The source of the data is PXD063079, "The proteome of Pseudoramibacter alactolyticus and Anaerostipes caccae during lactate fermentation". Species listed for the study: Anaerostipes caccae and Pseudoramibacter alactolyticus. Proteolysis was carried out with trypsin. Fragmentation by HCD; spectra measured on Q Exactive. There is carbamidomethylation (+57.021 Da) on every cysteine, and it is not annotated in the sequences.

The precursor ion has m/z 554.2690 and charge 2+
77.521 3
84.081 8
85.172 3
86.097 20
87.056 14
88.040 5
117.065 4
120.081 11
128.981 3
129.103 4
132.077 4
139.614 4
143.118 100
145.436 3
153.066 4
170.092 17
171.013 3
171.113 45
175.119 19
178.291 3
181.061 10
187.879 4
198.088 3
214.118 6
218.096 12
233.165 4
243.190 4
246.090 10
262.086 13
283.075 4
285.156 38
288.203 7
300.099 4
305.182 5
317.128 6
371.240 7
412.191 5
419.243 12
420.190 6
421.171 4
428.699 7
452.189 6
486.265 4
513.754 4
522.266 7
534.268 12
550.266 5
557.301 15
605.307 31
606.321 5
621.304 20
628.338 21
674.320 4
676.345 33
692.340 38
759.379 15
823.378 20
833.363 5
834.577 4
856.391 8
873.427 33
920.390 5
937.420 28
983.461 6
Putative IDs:
1. AVNM(ox)AADMIR: low, 50%
2. AVNMAADM(ox)IR: low, 50%
Same sequence; the site is what is uncertain.
Measured neutral mass: 1106.523 Da
Identified fragments (best match):
86.097,Imm-L/I
87.056,Imm-N
88.040,Imm-D
143.118,a2
171.113,b2
175.119,y1
214.118,int. VN
262.086,int. NM(ox)
285.156,b3
288.203,y2
412.191,y7^2
419.243,y3
522.266,precursor-64^2
534.268,y4
605.307,y5
676.345,y6
759.379,y7-64
823.378,y7
873.427,y8-64
920.390,y8-17
937.420,y8